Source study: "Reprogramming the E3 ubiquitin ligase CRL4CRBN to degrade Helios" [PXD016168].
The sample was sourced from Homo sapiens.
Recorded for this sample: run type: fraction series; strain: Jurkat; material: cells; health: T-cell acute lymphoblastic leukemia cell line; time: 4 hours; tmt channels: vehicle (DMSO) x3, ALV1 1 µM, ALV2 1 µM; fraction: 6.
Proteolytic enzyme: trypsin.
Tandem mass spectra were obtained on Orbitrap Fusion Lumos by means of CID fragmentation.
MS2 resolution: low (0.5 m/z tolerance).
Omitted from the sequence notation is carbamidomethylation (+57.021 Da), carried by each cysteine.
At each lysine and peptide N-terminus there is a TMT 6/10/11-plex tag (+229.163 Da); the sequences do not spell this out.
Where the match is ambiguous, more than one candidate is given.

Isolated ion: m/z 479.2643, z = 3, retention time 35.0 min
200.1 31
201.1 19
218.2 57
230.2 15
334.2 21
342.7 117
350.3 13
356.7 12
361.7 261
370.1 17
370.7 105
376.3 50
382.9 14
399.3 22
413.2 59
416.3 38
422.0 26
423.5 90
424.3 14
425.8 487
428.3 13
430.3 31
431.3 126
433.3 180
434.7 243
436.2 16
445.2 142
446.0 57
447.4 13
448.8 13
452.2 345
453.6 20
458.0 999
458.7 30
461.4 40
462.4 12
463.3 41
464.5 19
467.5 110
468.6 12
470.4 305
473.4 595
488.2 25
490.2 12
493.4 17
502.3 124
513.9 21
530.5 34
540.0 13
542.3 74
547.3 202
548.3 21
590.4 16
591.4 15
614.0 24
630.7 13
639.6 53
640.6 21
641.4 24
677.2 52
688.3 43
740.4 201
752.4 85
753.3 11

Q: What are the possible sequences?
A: LM[+15.9949]FDHNGK, probability 98%

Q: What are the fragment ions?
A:
ion	m/z
y1	376.3
y2	433.3
y4^2+	342.7
b4	752.4
b5^2+	445.2
b6^2+	502.3
y2-NH3	416.3
y3 or y7^2+	547.3
p-H2O^3+	473.4
b4 M+1	753.3

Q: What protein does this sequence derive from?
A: Mismatch repair endonuclease PMS2 (PMS2, P54278), residues 135 to 142.

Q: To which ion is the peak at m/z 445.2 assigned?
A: The peak at m/z 445.2 comes from b5^2+, that is, the first 5 residues (LMFDH), charge 2+.